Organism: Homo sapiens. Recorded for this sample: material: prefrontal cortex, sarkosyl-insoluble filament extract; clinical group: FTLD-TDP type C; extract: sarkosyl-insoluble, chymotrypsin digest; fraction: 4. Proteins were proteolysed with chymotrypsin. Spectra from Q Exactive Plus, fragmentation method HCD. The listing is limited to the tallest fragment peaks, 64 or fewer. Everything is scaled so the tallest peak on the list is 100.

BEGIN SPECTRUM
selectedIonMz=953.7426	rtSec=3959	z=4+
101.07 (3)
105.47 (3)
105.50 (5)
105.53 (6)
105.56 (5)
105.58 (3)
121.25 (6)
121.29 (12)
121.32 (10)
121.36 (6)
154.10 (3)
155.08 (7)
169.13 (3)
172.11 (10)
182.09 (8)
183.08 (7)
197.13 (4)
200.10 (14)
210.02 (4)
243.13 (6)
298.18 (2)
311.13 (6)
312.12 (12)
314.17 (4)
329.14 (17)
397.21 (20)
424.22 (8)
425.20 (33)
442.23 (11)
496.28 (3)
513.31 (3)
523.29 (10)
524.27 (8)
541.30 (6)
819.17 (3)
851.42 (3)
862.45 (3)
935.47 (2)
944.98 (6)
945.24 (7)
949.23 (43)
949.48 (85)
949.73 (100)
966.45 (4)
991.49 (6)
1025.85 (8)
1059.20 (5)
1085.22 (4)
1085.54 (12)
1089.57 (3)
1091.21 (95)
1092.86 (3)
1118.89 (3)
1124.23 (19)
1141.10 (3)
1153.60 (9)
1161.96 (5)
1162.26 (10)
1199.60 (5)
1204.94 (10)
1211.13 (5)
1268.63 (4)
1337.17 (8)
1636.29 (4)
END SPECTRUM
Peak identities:
862.45: y8
991.49: y9 +E
1089.57: y20++
1153.60: y21++ +K
1211.13: y22++ +D
1268.63: y23++ +D
1337.17: y24++ +H
1025.85: y28+++
1091.21: y30+++ +PV
1124.23: y31+++ +V
1161.96: y32+++ +I
1204.94: y33+++ +E
200.10: b2 +QA
329.14: b3 +E
442.23: b4 +I
541.30: b5 +V
182.09: b2-H2O
183.08: b2-NH3
311.13: b3-H2O
312.12: b3-NH3
424.22: b4-H2O
425.20: b4-NH3
523.29: b5-H2O
524.27: b5-NH3
101.07: a1
172.11: a2
513.31: a5
949.23: precursor-H2O++++
949.48: precursor-NH3++++
169.13: VP-CO internal
197.13: VP internal
243.13: EI internal
298.18: PVT internal
314.17: AEI internal
949.73: precursor-NH3++++ 13C
Candidate sequences:
- QAEIVPVTTTVHDDKGTKRSITVTQDEGIRPSTTM (prob. 90%)
Formula: C160H271N47O58S
Monoisotopic mass: 3810.9422 Da
Intensity explained: 78%
Organism: Homo sapiens
Measured neutral mass: 3810.941 Da
Order taken from the database: Q1-A2, P6-V7, T8-V11, G16-D26, G28-M35